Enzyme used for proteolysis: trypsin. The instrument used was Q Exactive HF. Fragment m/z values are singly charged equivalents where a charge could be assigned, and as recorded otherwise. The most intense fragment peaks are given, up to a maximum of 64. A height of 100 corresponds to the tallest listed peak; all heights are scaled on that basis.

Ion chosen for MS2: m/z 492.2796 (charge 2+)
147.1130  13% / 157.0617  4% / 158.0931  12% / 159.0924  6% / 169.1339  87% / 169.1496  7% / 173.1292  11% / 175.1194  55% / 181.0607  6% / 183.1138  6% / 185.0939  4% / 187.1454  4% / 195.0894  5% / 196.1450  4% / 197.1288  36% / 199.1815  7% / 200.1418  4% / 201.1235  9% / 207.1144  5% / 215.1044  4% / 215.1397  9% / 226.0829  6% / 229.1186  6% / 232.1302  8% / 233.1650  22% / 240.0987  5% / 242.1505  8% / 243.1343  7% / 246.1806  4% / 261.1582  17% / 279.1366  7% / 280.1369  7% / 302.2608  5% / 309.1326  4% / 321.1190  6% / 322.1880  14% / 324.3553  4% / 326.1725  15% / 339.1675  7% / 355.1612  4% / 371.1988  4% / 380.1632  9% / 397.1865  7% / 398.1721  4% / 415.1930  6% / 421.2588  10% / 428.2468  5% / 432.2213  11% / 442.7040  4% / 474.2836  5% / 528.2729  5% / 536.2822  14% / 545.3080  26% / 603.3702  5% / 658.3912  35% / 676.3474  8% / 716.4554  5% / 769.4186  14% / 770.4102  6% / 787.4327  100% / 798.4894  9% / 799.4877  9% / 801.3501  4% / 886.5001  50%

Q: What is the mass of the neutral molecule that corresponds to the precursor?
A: The m/z less the proton mass (1.00728), all multiplied by 2, is 982.545 Da.

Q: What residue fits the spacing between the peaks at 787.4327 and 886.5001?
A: The gap amounts to 99.0674; the matching residue is valine (V) at residue mass 99.0684.

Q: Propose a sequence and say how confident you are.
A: PVEILQER 99%

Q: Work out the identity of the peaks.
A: 787.4327 [y6+] | 169.1339 [a2+] | 175.1194 [y1+] | 886.5001 [y7+] | 197.1288 [b2+] | 658.3912 [y5+] | 545.3080 [y4+] | 326.1725 [b3+] | 769.4186 [y6-H2O+] | 158.0931 [y1-NH3+] | 432.2213 [y3+] | 201.1235 [internal VE-CO] | 215.1397 [internal EI-CO] | 242.1505 [internal LQ] | 243.1343 [internal EI] | 415.1930 [y3-NH3+] | 229.1186 [internal VE] | 770.4102 [y6-NH3+]

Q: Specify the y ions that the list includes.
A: y1, y3, y4, y5, y6 and y7.